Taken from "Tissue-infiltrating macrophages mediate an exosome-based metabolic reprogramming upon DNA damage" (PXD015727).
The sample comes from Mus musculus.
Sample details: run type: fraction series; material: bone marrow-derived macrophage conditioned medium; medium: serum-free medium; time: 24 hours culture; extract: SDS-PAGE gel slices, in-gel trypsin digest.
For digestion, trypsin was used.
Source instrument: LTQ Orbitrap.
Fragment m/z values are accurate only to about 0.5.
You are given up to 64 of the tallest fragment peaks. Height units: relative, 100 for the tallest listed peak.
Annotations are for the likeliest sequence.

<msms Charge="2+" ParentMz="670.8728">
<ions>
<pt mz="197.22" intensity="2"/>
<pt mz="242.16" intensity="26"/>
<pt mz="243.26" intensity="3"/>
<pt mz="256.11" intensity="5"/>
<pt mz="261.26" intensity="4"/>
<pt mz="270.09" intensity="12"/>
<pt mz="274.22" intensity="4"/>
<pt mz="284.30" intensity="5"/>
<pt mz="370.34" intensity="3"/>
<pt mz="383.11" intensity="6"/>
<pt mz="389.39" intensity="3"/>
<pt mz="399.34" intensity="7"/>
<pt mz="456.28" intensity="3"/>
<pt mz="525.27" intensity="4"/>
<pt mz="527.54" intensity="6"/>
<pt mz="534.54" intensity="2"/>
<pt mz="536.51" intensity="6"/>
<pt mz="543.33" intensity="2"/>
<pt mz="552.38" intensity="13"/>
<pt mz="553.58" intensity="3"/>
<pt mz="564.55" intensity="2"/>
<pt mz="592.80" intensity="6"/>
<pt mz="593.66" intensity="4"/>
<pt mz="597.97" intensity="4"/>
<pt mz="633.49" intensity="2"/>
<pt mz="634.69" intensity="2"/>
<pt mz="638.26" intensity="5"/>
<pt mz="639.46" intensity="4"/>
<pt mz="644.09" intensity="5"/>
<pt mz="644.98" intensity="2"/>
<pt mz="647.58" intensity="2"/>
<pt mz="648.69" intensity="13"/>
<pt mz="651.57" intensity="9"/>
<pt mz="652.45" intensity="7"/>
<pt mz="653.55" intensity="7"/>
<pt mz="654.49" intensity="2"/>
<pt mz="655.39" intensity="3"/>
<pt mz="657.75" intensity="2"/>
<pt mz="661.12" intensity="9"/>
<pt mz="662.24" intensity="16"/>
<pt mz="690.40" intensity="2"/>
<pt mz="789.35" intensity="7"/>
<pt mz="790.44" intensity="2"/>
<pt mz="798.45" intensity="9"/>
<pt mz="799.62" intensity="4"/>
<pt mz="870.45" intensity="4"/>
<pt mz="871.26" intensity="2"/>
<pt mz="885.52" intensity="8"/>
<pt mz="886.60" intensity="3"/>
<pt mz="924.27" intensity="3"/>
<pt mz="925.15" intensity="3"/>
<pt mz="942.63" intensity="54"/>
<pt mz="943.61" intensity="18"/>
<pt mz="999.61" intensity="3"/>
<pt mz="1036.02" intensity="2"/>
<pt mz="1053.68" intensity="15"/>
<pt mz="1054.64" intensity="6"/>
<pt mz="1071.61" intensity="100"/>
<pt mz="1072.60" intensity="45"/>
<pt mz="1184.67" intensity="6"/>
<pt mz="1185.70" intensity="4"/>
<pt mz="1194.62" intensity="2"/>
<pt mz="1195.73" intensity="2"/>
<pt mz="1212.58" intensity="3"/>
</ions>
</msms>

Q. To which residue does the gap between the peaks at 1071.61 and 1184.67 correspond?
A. The step is 113.06; leucine or isoleucine (L/I) has residue mass 113.08 and matches it.

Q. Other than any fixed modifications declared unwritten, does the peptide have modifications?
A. Yes, this peptide carries carbamidomethylation on the N-terminus.

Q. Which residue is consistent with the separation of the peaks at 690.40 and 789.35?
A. The residue matching the gap of 98.95 is valine (V), residue mass 99.07.

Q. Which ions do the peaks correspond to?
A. [(261.26, "y3 +GGK"), (389.39, "y4 +K"), (552.38, "y5 +Y"), (651.57, "y6 +V"), (798.45, "y7 +F"), (885.52, "y8 +S"), (942.63, "y9 +G"), (1071.61, "y10 +E"), (536.51, "y10(2+)"), (1184.67, "y11 +I"), (270.09, "b2 +(cam)-VI"), (399.34, "b3 +E"), (456.28, "b4 +G"), (543.33, "b5 +S"), (690.40, "b6 +F"), (789.35, "b7 +V"), (1194.62, "b11"), (1053.68, "y10-H2O"), (525.27, "b5-H2O"), (242.16, "a2"), (662.24, "prec-H2O(2+)"), (790.44, "b7 M+1"), (799.62, "y7 M+1"), (886.60, "y8 M+1"), (943.61, "y9 M+1"), (1072.60, "y10 M+1"), (1185.70, "y11 M+1"), (1195.73, "b11 M+1")]

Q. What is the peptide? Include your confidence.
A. (cam)-VIEGSFVYKGGK
Estimated confidence: 0.85
Other possibilities: something unlisted, probability 0.15

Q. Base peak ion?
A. m/z 1071.61 is labelled y10, which refers to the last 10 residues (EGSFVYKGGK), charge 1+.

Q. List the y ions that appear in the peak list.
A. y3, y4, y5, y6, y7, y8, y9, y10 and y11.

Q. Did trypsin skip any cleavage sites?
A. 1 missed, following K9.

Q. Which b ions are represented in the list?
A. b2, b3, b4, b5, b6, b7 and b11.